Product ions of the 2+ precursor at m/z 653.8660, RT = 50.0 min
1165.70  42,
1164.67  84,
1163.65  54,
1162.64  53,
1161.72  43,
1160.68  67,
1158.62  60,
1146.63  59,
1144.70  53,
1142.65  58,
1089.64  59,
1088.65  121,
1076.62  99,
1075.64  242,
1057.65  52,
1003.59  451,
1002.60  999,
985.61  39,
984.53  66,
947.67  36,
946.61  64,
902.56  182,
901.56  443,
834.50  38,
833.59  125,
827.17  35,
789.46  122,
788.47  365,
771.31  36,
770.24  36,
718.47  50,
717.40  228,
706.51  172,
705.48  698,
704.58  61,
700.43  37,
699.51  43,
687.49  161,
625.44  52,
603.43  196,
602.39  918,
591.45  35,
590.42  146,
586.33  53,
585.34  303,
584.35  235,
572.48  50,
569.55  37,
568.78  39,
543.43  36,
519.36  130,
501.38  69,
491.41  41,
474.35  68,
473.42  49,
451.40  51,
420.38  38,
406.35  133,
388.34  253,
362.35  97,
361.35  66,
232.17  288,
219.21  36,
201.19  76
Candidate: [+304.2054]-TLADQLEGR [0.99]
Formula: C48[13C]7H95N16[15N]O19
Calculated monoisotopic mass: 1305.7195 Da
Error: -1.6 ppm
Cleavages seen: 7 of 8
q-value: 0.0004
Observed mass: 1305.717 Da
Order not fixed by the main ion series: G8-R9
Interpreted peaks: y2 = 232.17, y3 = 361.35, b1 = 406.35, y8 2+ = 451.40, y4 = 474.35, a2 = 491.41, b2-H2O = 501.38, b2 = 519.36, b3-H2O = 572.48, y5-H2O = 584.35, y5-NH3 = 585.34, y5-NH3 M+1 = 586.33, b3 = 590.42, b3 M+1 = 591.45, y5 = 602.39, y5 M+1 = 603.43, b4-H2O = 687.49, b4 = 705.48, b4 M+1 = 706.51, y6 = 717.40, y6 M+1 = 718.47, y7 = 788.47, y7 M+1 = 789.46, b5 = 833.59, b5 M+1 = 834.50, y8 = 901.56, y8 M+1 = 902.56, b6 = 946.61, b6 M+1 = 947.67, b7-H2O = 1057.65, b7 = 1075.64, b7 M+1 = 1076.62

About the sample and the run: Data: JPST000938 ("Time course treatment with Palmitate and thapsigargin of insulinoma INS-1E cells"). Sample source (organism): Rattus rattus. The sample: material: INS-1E insulinoma cells; strain: INS-1E. Proteins were proteolysed with trypsin. The instrument was LTQ Orbitrap Velos, and the fragmentation method was CID. The fragment scans are low resolution (about ±0.5 m/z).